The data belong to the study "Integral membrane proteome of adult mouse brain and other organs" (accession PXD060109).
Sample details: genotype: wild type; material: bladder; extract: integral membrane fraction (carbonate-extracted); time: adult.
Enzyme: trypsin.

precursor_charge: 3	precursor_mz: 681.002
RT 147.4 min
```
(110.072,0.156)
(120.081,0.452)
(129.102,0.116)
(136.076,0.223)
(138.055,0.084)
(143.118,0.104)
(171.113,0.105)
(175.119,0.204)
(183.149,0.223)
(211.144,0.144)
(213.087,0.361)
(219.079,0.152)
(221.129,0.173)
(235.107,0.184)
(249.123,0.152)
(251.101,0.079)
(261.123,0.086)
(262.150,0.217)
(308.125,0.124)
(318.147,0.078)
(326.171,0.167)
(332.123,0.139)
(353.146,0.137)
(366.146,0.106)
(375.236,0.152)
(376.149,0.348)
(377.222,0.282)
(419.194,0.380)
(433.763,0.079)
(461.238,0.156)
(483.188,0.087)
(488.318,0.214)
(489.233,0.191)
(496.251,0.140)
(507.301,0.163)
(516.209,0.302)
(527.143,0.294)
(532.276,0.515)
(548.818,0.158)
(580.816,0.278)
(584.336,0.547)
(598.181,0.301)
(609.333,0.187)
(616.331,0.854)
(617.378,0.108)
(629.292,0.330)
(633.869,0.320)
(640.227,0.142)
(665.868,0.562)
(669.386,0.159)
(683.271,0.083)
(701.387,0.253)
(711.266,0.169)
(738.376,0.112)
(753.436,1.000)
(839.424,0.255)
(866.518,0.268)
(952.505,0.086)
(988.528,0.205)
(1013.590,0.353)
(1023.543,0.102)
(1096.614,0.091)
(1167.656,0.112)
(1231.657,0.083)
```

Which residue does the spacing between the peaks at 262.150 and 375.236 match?
Gap 113.086: leucine or isoleucine (L/I), residue mass 113.084.

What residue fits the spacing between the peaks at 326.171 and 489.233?
They sit 163.062 apart, and that matches tyrosine (Y) (residue mass 163.063).

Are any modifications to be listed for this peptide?
Modified: yes (trioxidation on C5 and oxidation on M9).

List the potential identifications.
LPDYC[+47.9847]AVAM[+15.9949]FIHQLLSR (high)

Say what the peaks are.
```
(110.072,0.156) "immonium H"
(120.081,0.452) "immonium F"
(129.102,0.116) "unassigned"
(136.076,0.223) "immonium Y"
(138.055,0.084) "unassigned"
(143.118,0.104) "int. AV-CO"
(171.113,0.105) "int. AV"
(175.119,0.204) "y(1)"
(183.149,0.223) "a(2)"
(211.144,0.144) "b(2)"
(213.087,0.361) "int. PD"
(219.079,0.152) "int. AM[+15.9949]"
(221.129,0.173) "unassigned"
(235.107,0.184) "unassigned"
(249.123,0.152) "unassigned"
(251.101,0.079) "unassigned"
(261.123,0.086) "unassigned"
(262.150,0.217) "y(2)"
(308.125,0.124) "unassigned"
(318.147,0.078) "int. VAM[+15.9949]"
(326.171,0.167) "b(3)"
(332.123,0.139) "unassigned"
(353.146,0.137) "unassigned"
(366.146,0.106) "int. AM[+15.9949]F"
(375.236,0.152) "y(3)"
(376.149,0.348) "int. PDY"
(377.222,0.282) "y(6)++"
(419.194,0.380) "unassigned"
(433.763,0.079) "y(7)++"
(461.238,0.156) "a(4)"
(483.188,0.087) "unassigned"
(488.318,0.214) "y(4)"
(489.233,0.191) "b(4)"
(496.251,0.140) "unassigned"
(507.301,0.163) "y(8)++"
(516.209,0.302) "unassigned"
(527.143,0.294) "int. PDYC[+47.9847]"
(532.276,0.515) "unassigned"
(548.818,0.158) "y(9)-CH4SO++"
(580.816,0.278) "y(9)++"
(584.336,0.547) "y(10)-CH4SO++"
(598.181,0.301) "int. PDYC[+47.9847]A"
(609.333,0.187) "unassigned"
(616.331,0.854) "y(10)++"
(617.378,0.108) "unassigned"
(629.292,0.330) "unassigned"
(633.869,0.320) "y(11)-CH4SO++"
(640.227,0.142) "b(5)"
(665.868,0.562) "y(11)++"
(669.386,0.159) "y(12)-CH4SO++"
(683.271,0.083) "a(6)"
(701.387,0.253) "y(12)++"
(711.266,0.169) "b(6)"
(738.376,0.112) "unassigned"
(753.436,1.000) "y(6)"
(839.424,0.255) "unassigned"
(866.518,0.268) "y(7)"
(952.505,0.086) "unassigned"
(988.528,0.205) "unassigned"
(1013.590,0.353) "y(8)"
(1023.543,0.102) "unassigned"
(1096.614,0.091) "unassigned"
(1167.656,0.112) "y(10)-CH4SO"
(1231.657,0.083) "y(10)"
```

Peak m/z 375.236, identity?
Ion y(3) is the peak at m/z 375.236: the last 3 residues (LSR), charge 1+.

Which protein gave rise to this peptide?
Ectonucleoside triphosphate diphosphohydrolase 2 (Entpd2, O55026), residues 395 to 411.

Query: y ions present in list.
y1, y2, y3, y4, y6, y7, y8, y9, y10, y11 and y12.

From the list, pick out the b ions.
b2, b3, b4, b5 and b6.